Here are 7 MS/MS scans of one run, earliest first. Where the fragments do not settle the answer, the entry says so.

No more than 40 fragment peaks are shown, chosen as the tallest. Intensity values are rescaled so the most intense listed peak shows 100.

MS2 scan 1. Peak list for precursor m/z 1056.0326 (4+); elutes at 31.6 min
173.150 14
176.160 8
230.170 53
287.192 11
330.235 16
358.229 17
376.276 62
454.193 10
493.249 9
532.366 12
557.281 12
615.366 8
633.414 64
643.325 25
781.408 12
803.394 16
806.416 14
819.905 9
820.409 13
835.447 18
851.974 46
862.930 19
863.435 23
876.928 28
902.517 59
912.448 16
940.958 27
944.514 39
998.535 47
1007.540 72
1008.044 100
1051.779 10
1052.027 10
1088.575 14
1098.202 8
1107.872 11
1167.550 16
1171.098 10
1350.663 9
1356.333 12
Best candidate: unassigned
Observed mass: 4220.101 Da

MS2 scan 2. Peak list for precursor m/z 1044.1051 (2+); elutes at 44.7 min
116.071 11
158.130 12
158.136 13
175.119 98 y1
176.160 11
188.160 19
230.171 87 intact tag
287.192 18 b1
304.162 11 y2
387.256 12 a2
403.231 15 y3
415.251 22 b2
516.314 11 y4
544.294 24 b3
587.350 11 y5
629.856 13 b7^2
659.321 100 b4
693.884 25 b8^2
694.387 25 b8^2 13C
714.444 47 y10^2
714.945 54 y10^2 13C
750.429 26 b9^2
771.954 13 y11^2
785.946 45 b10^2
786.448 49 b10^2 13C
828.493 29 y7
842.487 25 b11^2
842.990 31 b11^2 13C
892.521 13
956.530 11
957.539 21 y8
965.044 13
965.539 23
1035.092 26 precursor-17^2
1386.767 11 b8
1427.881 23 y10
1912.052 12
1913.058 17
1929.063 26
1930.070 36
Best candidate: (tmt)-GQEDLK(tmt)EQLAIVER via the M+1 peak [almost certain]
Modifications: a TMT 6/10/11-plex tag on the N-terminus and a TMT 6/10/11-plex tag on K6
Elemental formula: C85[13C]8H158N22[15N]2O29
Backbone bonds with an ion: 12 of 13
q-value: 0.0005
Observed mass: 2086.196 Da (M+1 peak)
Residues the ladder does not order: L5-K6

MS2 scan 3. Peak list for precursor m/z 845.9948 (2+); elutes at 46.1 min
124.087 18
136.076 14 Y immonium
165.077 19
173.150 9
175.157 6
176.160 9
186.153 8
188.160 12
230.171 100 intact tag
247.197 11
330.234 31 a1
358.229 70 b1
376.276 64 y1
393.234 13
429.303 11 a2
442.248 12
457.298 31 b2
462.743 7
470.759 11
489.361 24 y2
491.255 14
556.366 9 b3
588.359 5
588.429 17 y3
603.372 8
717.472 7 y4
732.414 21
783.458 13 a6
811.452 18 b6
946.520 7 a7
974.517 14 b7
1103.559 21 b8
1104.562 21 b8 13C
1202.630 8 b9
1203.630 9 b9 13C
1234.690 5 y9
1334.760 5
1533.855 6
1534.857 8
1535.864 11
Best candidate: (tmt)-QVVD(-h2o)SAYEVIK(tmt) [more likely than not]; or (tmt)-QVVDS(-h2o)AYEVIK(tmt) [less likely]
Too few site-determining ions to place the modification firmly.
Observed mass: 1689.975 Da

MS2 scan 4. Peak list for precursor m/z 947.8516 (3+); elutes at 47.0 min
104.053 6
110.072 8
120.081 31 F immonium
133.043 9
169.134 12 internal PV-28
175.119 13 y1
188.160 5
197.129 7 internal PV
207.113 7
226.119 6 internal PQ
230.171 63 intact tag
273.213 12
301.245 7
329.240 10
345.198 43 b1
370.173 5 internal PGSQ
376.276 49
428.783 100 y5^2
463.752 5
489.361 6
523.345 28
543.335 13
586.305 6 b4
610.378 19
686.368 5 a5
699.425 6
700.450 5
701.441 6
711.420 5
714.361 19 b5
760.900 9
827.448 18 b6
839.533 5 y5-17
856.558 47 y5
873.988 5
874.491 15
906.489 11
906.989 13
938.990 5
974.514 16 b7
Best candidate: (tmt)-DPGSQLFPVEGNASQIDPQVK(tmt)R via the M+1 peak [highly likely]
Modifications: a TMT 6/10/11-plex tag on the N-terminus and a TMT 6/10/11-plex tag on K21
Elemental formula: C119[13C]8H204N32[15N]2O39
Backbone bonds with an ion: 7 of 21
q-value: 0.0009
Observed mass: 2840.533 Da (M+1 peak)
Residues the ladder does not order: P2-S4, P8-D17, P18-K21

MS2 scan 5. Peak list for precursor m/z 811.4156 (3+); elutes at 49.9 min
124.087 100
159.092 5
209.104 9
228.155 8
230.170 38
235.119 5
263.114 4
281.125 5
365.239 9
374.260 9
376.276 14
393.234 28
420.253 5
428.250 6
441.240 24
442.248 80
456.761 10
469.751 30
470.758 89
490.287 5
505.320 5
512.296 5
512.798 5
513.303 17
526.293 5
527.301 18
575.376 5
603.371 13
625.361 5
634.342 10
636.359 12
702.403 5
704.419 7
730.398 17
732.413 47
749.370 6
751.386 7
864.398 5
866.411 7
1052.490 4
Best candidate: none found
Observed mass: 2431.225 Da

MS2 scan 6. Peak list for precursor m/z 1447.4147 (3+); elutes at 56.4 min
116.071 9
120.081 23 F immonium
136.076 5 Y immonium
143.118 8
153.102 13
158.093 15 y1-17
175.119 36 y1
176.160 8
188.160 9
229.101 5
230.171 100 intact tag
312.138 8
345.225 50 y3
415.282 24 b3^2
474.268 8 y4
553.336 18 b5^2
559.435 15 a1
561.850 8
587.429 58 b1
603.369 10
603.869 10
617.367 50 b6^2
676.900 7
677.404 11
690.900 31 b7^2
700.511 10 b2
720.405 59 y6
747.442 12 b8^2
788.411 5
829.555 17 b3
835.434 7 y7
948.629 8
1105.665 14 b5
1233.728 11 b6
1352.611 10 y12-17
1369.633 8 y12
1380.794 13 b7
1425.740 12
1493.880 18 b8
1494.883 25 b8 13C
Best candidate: (tmt)-K(tmt)IEFEQFLPM(ox)MQAISNNK(tmt)DQGGYEDFVEGLR via the M+3 peak [less likely]; or (tmt)-K(tmt)IEFEQFLPMM(ox)QAISNNK(tmt)DQGGYEDFVEGLR via the M+3 peak [less likely]; or (tmt)-K(tmt)IEFEQFLPM(ox)MQAISN(deam)NK(tmt)DQGGYEDFVEGLR via the M+2 peak [less likely]; or (tmt)-K(tmt)IEFEQFLPM(ox)MQAISNN(deam)K(tmt)DQGGYEDFVEGLR via the M+2 peak [less likely]
Observed mass: 4339.222 Da (M+3 peak)

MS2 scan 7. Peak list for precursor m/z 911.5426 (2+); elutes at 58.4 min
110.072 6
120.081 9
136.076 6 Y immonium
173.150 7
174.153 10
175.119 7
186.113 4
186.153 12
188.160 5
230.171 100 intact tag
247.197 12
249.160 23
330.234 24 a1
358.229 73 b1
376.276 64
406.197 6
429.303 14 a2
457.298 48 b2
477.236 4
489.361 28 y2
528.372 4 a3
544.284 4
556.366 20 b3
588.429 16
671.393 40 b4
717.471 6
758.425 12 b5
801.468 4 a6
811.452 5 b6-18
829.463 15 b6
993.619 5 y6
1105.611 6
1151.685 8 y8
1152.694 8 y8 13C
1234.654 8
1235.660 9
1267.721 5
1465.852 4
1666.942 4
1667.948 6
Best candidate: (tmt)-QVVDSAYEVIK(tmt)L [about even]; or (tmt)-QVVDSAYEIVK(tmt)L [about even]
Two adjacent residues could be the other way round.
Observed mass: 1821.071 Da

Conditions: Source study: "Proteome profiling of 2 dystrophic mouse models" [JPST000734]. Species sampled: Mus musculus. The sample was digested using trypsin. Precursors were fragmented using HCD; instrument: Q Exactive.